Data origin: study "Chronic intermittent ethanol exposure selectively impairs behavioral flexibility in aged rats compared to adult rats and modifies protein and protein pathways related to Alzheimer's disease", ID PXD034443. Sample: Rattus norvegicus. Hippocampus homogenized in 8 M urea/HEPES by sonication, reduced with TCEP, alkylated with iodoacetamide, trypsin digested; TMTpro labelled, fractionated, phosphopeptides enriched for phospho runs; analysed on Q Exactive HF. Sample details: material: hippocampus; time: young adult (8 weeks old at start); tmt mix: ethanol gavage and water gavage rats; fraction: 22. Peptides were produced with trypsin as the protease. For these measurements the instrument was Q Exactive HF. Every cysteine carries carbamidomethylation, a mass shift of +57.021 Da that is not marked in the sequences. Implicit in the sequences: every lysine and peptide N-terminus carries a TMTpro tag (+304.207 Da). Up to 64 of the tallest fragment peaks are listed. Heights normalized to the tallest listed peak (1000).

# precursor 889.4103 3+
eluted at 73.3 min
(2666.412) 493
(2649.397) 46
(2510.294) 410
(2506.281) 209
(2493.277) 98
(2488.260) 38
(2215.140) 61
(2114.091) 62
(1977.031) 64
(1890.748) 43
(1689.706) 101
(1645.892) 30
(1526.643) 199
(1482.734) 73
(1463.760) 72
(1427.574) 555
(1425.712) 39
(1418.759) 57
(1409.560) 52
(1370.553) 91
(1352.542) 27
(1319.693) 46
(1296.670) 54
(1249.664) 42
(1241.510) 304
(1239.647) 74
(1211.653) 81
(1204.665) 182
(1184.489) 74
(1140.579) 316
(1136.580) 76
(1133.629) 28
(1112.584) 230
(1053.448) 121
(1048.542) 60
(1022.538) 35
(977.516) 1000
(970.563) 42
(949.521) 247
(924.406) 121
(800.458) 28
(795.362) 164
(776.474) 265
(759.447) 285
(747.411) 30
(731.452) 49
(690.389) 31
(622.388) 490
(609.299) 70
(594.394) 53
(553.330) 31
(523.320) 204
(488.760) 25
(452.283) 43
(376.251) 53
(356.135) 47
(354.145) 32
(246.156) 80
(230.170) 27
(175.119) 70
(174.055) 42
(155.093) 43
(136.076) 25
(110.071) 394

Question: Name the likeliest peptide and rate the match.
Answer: AFVHW(diox)YVGEGMEEGEFSEAR
Posterior probability: 0.90

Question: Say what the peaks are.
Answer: b5 = 977.516; y13 = 1427.574; b3 = 622.388; immonium H = 110.071; b6 = 1140.579; y11 = 1241.510; b4 = 759.447; a5 = 949.521; a6 = 1112.584; b2 = 523.320; y14 = 1526.643; y7 = 795.362; y9 = 1053.448; y8 = 924.406; y15 = 1689.706; y12 = 1370.553; a7 = 1211.653; y2 = 246.156; y10 = 1184.489; b7 = 1239.647; b10 = 1482.734; y5 = 609.299; y1 = 175.119; b8 = 1296.670; a3 = 594.394; b1 = 376.251; y13-H2O = 1409.560; a4 = 731.452; int HW(diox) = 356.135; y16-NH3 = 1890.748; b9 = 1425.712; y12-H2O = 1352.542; immonium Y = 136.076

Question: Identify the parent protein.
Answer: Tubulin alpha-8 chain (Tuba8, Q6AY56), residues 403 to 422; number of other genes with the same peptide: 9.

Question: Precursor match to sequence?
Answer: That is an error of +0.4 ppm, since the calculated m/z is 889.4099.